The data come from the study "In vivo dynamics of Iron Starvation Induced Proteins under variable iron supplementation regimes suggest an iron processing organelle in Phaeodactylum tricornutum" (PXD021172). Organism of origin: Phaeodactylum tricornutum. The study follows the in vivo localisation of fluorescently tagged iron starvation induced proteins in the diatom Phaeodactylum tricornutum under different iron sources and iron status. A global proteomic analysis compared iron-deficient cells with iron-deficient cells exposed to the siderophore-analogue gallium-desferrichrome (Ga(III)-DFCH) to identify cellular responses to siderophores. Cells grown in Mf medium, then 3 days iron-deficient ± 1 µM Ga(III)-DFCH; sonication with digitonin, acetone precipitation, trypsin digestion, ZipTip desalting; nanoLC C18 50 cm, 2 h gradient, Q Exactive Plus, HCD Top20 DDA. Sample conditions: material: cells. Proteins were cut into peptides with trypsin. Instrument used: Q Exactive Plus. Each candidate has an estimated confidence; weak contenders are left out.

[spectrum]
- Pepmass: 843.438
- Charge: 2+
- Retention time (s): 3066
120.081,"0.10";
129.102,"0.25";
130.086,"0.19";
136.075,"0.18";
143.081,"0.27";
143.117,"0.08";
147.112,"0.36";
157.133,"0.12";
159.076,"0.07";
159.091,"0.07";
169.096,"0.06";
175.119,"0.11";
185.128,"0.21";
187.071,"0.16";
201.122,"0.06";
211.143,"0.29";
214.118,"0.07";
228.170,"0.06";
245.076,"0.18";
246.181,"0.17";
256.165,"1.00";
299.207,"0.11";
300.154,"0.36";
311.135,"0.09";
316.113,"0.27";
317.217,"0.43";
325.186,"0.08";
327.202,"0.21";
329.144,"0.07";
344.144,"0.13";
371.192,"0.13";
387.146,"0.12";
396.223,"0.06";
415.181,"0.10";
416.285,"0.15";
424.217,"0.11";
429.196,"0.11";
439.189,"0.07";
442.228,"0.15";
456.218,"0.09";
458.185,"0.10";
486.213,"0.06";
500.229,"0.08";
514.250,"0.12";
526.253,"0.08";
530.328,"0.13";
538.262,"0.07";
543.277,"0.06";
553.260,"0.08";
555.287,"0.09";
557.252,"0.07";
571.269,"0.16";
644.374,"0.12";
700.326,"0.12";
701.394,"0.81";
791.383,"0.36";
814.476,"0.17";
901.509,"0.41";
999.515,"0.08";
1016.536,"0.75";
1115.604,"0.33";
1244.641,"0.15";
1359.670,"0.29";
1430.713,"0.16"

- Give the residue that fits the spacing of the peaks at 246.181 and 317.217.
  The step is 71.036; alanine (A) has residue mass 71.037 and matches it.

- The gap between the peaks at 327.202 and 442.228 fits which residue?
  The two peaks differ by 115.026; this matches aspartate (D), residue mass 115.027.

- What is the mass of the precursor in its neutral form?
  Result 1684.861 Da; calc: (m/z − 1.00728) × 2.

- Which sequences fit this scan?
  1. AALADEVDSIGNNVAVK - secure

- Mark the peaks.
  147.112 [y1]; 246.181 [y2]; 317.217 [y3]; 416.285 [y4]; 530.328 [y5]; 644.374 [y6]; 701.394 [y7]; 814.476 [y8]; 901.509 [y9]; 1016.536 [y10]; 1115.604 [y11]; 1244.641 [y12]; 1359.670 [y13]; 1430.713 [y14]; 143.081 [b2]; 256.165 [b3]; 327.202 [b4]; 442.228 [b5]; 571.269 [b6]; 129.102 [y1-H2O]; 130.086 [y1-NH3]; 299.207 [y3-H2O]; 999.515 [y10-NH3]; 424.217 [b5-H2O]; 553.260 [b6-H2O]; 228.170 [a3]; 543.277 [a6]; 157.133 [int. AL-CO]; 159.076 [int. AD-CO]; 185.128 [int. AL]; 187.071 [int. AD]; 201.122 [int. SI]; 214.118 [int. NV]; 245.076 [int. DE]; 300.154 [int. LAD]; 316.113 [int. ADE]; 344.144 [int. DEV]; 371.192 [int. ALAD]; 415.181 [int. ADEV]; 429.196 [int. LADE]

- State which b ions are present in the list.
  b2, b3, b4, b5 and b6.

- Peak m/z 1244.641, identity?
  m/z 1244.641 is labelled y12, which refers to the last 12 residues (EVDSIGNNVAVK), charge 1+.

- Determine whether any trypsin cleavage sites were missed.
  Missed cleavages: none.